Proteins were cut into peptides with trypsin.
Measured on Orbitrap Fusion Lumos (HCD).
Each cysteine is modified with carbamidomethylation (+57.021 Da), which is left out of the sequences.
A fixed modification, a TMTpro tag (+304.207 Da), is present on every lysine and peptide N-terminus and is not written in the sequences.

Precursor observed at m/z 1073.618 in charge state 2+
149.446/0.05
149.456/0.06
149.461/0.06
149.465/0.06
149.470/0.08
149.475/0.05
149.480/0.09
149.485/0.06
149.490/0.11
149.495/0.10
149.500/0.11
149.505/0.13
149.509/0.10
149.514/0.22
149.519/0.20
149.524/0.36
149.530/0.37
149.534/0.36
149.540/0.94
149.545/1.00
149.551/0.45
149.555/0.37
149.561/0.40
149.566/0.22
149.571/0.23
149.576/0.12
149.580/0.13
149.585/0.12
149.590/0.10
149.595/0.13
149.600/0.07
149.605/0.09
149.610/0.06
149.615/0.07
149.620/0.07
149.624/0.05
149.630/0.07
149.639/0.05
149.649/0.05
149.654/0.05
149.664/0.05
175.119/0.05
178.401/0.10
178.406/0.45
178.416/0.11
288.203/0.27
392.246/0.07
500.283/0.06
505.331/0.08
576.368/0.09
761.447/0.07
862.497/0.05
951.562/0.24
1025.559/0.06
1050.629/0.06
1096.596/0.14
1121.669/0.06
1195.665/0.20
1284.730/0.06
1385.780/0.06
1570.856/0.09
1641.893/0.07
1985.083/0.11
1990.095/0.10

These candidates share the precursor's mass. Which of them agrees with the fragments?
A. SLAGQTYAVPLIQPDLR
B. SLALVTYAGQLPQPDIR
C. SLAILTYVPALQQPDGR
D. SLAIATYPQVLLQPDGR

Answer: A
Matched b and y ions per candidate: 18 for A, 8 for B, 6 for C and 8 for D.

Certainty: near certain
Explained peaks: y(1) at 175.119 | y(2) at 288.203 | b(1) at 392.246 | y(4) at 500.283 | b(2) at 505.331 | b(3) at 576.368 | b(5) at 761.447 | b(6) at 862.497 | y(8) at 951.562 | b(7) at 1025.559 | y(9) at 1050.629 | b(8) at 1096.596 | y(10) at 1121.669 | b(9) at 1195.665 | y(11) at 1284.730 | y(12) at 1385.780 | y(14) at 1570.856 | y(15) at 1641.893